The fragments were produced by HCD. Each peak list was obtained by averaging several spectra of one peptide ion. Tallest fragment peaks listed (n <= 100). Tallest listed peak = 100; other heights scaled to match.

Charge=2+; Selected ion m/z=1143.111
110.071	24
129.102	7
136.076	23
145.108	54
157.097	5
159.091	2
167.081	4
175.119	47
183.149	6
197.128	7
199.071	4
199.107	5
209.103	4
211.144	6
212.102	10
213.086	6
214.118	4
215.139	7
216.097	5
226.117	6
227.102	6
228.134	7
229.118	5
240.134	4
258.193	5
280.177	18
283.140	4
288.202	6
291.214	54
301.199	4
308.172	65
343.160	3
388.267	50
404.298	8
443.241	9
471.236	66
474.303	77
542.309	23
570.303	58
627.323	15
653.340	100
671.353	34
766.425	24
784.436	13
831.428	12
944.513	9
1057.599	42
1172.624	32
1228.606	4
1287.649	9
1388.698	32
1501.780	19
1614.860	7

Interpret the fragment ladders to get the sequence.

The precursor has m/z 1143.111 and charge 2+, which gives a neutral mass of 2284.207 Da.

With water plus a proton (19.018) as the starting point, the y ladder from the C-terminus reads:
y1 175.119: +156.101 = R
y2 288.202: +113.083 = L/I
y4 474.303: +186.101 = a gap (could be S + V, in either order)
y(n) 831.428: +357.125 = a stretch that the mass alone does not identify
y(n) 944.513: +113.085 = L/I
y(n) 1057.599: +113.086 = L/I
y(n) 1172.624: +115.025 = D
y(n) 1287.649: +115.025 = D
y(n) 1388.698: +101.049 = T
y(n) 1501.780: +113.082 = L/I
y(n) 1614.860: +113.080 = L/I
Delta (MH+ - last y): 670.35 = a stretch that the mass alone does not identify

b ions read from the N-terminal end; the starting point is a proton (1.007):
b1 308.172: +307.165 = Y with the terminal +144.10
b2 471.236: +163.064 = Y
b3 570.303: +99.067 = V
b4 671.353: +101.050 = T
b5 784.436: +113.083 = L/I

What the steps support is (itraq4)-YYVTLLTDDLL[357.125 Da][186.101 Da]LR; they leave the rest open. Mass does not tell L from I, so L stands for either.

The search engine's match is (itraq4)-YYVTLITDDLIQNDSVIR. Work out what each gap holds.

- QND: calculated 357.128, observed 357.125
- SV: calculated 186.100, observed 186.101
The peptide's calculated mass is 2284.207 Da.

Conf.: 0.99
Explained peaks: y1 +R = 175.119 | y2 +I = 288.202 | y4 +SV = 474.303 | y7 +QND = 831.428 | y8 +I = 944.513 | y9 +L = 1057.599 | y10 +D = 1172.624 | y11 +D = 1287.649 | y12 +T = 1388.698 | y13 +I = 1501.780 | y14 +L = 1614.860 | b1 +(itraq4)-Y = 308.172 | b2 +Y = 471.236 | b3 +V = 570.303 | b4 +T = 671.353 | b5 +L = 784.436 | b4-H2O = 653.340 | b5-H2O = 766.425 | a1 = 280.177 | a2 = 443.241 | a3 = 542.309 | int TL-H2O = 197.128 | int TL = 215.139 | int DL = 229.118 | Y immonium = 136.076 | tag ion = 145.108